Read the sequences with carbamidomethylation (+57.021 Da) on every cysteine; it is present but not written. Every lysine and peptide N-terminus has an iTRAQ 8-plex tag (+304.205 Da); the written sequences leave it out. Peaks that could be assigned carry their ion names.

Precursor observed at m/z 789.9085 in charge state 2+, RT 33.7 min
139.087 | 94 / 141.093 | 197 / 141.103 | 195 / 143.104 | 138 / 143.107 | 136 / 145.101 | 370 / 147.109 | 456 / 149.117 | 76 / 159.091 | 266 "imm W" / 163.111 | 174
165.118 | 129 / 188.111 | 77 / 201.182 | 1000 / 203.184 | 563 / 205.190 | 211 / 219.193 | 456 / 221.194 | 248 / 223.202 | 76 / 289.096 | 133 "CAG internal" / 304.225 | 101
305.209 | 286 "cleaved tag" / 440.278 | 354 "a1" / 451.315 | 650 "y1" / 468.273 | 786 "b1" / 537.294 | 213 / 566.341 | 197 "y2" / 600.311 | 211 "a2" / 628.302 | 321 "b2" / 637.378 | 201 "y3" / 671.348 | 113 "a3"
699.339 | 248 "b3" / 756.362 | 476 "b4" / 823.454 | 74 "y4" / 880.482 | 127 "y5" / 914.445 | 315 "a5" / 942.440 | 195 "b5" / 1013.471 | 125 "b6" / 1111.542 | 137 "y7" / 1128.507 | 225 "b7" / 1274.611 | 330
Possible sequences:
  YCAGWADK (99%)
Chemical formula: C57[13C]14H107N17[15N]2O19S | Calculated mass: 1577.8122 Da | Explained intensity: 51% | Backbone bonds with an ion: 7 of 7 | Measured neutral mass: 1577.802 Da

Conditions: This sample is of Capra hircus origin. Experimental condition: strain: Anhui white goat; material: ovary; itraq mix: prepubertal and pubertal ovaries. enzyme=trypsin. Spectra from Q Exactive HF.